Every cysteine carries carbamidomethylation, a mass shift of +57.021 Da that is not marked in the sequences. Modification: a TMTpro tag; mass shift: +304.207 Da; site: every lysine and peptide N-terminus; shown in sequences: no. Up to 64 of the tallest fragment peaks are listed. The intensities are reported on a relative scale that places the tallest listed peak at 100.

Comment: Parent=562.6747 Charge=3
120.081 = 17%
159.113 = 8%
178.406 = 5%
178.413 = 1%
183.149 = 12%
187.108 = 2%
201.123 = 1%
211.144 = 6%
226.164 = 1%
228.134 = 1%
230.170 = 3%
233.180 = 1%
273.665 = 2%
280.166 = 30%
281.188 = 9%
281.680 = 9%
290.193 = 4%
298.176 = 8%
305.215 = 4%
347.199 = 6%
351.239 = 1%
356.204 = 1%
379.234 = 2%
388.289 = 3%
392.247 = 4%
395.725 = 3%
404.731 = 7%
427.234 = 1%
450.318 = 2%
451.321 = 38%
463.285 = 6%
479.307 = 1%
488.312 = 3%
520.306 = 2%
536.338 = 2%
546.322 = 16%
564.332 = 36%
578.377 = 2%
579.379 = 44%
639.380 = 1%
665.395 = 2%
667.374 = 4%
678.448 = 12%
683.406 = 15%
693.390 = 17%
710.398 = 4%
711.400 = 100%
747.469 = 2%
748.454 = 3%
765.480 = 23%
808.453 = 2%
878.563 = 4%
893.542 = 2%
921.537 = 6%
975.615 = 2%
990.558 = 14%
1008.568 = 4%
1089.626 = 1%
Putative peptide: LLYAGADVQK
Probability correct: 0.95
Competing matches: none in contention
Modified residues: only the fixed ones | Theoretical neutral mass: 1685.0009 Da | Mass error: +0.8 ppm | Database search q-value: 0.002 | From protein: Ankyrin repeat and SOCS box protein 5 (ASB5, Q8WWX0) | Location: 220-229 | Precursor neutral mass: 1685.002 Da
Peak assignments: y_1^2 at 226.164 | y_2-17^2 at 281.680 | y_2^2 at 290.193 | cleaved tag at 305.215 | y_1 at 451.321 | y_2 at 579.379 | y_3 at 678.448 | b_4-18 at 747.469 | b_4 at 765.480 | b_6 at 893.542 | y_6 at 921.537 | b_7-18 at 990.558 | b_7 at 1008.568 | b_8-18 at 1089.626

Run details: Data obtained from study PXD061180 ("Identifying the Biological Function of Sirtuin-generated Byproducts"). Sample: Homo sapiens. Sample conditions: strain: HCT116; material: cell lysate; extract: soluble fraction after 48-58 °C heat gradient; multiplexed treatments: water control, O-acetyl-ADP-ribose, ADP-ribose, nicotinamide, NAD, AMP (1 mM each). Cleavage enzyme: trypsin. Acquired on Orbitrap Fusion Lumos with HCD.